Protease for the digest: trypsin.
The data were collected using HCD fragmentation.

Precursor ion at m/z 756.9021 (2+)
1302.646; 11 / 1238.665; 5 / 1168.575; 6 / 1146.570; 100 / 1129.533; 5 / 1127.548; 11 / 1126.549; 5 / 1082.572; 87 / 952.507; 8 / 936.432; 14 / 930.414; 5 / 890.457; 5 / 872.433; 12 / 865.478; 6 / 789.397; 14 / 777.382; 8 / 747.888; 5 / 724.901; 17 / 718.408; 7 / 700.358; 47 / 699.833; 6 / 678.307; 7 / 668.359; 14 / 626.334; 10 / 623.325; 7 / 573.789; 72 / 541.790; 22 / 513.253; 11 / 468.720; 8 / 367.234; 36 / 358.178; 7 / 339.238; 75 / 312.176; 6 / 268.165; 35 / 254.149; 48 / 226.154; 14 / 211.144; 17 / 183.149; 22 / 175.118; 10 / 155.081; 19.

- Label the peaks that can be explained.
  175.118 (y1 +R), 312.176 (y2 +H), 513.253 (y4 +SN), 626.334 (y5 +I), 789.397 (y6 +Y), 936.432 (y7 +M[+15.9949]), 468.720 (y7++), 1146.570 (y9 +PI), 573.789 (y9++), 623.325 (y10++ +V), 700.358 (y12++ +PG), 211.144 (b2 +IP), 268.165 (b3 +G), 367.234 (b4 +V), 872.433 (y7-CH4SO), 1082.572 (y9-CH4SO), 1129.533 (y9-NH3), 541.790 (y9-CH4SO++), 1238.665 (y11-CH4SO), 668.359 (y12-CH4SO++), 183.149 (a2), 339.238 (a4), 724.901 (prec-CH4SO++), 747.888 (prec-H2O++), 155.081 (internal-PG), 254.149 (internal-PGV), 358.178 (internal-PIM[+15.9949])

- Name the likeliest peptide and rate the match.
  IPGVPIM[+15.9949]YISNHR
Confidence: 99%

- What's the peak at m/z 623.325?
  Peak m/z 623.325 -> y10++: the last 10 residues (VPIMYISNHR), charge 2+.

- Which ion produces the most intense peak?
  Ion y9 is the peak at m/z 1146.570: the last 9 residues (PIMYISNHR), charge 1+.

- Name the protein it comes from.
  rRNA-processing protein FCF1 homolog (FCF1, Q9Y324), residues 171 to 183.